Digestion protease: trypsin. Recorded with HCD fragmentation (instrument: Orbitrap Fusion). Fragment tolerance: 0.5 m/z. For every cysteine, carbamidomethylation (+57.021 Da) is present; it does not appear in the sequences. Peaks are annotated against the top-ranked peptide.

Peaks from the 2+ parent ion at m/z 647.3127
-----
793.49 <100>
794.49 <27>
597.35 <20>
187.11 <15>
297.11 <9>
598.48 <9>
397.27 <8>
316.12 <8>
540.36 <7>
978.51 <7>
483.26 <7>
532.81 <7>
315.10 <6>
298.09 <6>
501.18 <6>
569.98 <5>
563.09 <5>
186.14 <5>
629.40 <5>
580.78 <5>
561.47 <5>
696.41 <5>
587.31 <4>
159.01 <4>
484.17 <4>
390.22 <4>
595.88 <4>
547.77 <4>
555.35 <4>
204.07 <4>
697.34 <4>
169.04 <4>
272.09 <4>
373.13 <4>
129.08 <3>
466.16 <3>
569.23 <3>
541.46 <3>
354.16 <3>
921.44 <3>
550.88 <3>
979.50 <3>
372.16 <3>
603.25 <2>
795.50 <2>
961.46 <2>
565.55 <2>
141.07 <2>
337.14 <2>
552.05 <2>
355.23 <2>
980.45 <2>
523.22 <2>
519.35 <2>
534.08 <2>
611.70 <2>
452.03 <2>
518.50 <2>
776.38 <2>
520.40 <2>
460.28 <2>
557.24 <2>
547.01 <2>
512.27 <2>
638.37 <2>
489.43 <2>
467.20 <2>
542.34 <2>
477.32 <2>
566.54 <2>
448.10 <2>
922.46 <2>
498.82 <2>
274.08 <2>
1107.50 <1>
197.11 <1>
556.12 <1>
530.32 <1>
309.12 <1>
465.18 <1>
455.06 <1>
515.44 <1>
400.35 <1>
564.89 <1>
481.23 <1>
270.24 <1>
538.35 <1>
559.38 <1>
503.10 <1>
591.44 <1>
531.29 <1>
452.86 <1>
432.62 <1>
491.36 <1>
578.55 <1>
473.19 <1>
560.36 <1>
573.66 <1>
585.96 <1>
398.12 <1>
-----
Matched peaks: nothing assigned
Call: none found
Precursor neutral mass: 1292.611 Da